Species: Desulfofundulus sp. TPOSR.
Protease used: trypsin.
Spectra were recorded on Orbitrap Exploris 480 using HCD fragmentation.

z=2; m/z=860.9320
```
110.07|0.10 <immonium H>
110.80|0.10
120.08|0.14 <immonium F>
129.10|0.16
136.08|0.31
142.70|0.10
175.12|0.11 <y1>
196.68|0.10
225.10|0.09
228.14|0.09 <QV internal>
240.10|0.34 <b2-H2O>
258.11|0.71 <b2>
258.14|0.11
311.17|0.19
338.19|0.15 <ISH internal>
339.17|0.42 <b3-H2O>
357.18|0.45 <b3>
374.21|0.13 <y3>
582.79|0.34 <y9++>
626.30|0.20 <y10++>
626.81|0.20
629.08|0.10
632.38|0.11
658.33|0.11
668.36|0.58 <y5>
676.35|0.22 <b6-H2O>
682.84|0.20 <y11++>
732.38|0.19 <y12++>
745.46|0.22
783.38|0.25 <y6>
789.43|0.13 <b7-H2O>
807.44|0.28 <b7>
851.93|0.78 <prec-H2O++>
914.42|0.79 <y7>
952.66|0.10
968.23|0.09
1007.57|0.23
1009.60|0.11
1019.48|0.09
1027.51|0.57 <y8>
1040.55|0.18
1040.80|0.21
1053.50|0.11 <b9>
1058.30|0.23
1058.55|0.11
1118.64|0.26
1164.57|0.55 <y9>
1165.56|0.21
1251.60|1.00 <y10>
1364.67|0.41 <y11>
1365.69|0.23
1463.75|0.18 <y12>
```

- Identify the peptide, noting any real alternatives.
  EQVISHLMDFFAQR, 99%

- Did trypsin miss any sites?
  It has none.

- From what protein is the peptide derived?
  Glycine--tRNA ligase beta subunit (glyS, A0A1M6A5V4, Desulfofundulus thermosubterraneus), residues 524 to 537.

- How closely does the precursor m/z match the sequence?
  The error is +5.3 ppm, given a calculated m/z of 860.9274.